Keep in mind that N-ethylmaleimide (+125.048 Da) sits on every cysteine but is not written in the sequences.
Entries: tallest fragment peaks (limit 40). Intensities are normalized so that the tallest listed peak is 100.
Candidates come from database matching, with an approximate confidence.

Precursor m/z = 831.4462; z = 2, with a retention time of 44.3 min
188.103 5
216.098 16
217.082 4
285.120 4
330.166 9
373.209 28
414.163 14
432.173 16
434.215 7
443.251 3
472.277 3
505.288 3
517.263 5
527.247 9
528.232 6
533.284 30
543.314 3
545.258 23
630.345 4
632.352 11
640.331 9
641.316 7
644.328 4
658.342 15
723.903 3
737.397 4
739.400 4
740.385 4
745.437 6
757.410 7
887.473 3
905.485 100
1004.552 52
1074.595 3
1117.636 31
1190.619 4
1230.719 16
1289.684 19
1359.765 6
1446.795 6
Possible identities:
* NTSELIVPAGHAVPEK | 99%
PTMs: none
Chemical formula: C73H120N20O24
Share of listed intensity explained: 95%
Backbone bonds with an ion: 10 of 15
Peak labels: 188.103 a2 | 216.098 b2 | 217.082 internal-SE | 285.120 b3-H2O | 330.166 internal-SEL | 373.209 y3 | 414.163 b4-H2O | 432.173 b4 | 434.215 internal-PAGHA | 443.251 internal-SELI | 472.277 y4 | 517.263 a5 | 527.247 b5-H2O | 528.232 b5-NH3 | 533.284 internal-PAGHAV | 543.314 y5 | 545.258 b5 | 630.345 a6 | 640.331 b6-H2O | 641.316 b6-NH3 | 658.342 b6 | 723.903 y14^2 | 737.397 y7 | 739.400 b7-H2O | 740.385 b7-NH3 | 757.410 b7 | 887.473 y9-H2O | 905.485 y9 | 1004.552 y10 | 1117.636 y11 | 1190.619 b12 | 1230.719 y12 | 1289.684 b13 | 1359.765 y13 | 1446.795 y14

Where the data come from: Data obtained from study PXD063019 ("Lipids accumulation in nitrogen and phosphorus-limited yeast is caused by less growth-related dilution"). Species in the dataset: Yarrowia lipolytica and Rhodotorula toruloides. Sample details: strain: IFO0880; material: cells; method: label-free data-dependent acquisition, Orbitrap Fusion Lumos. The digesting enzyme was trypsin. Spectra were acquired by HCD fragmentation.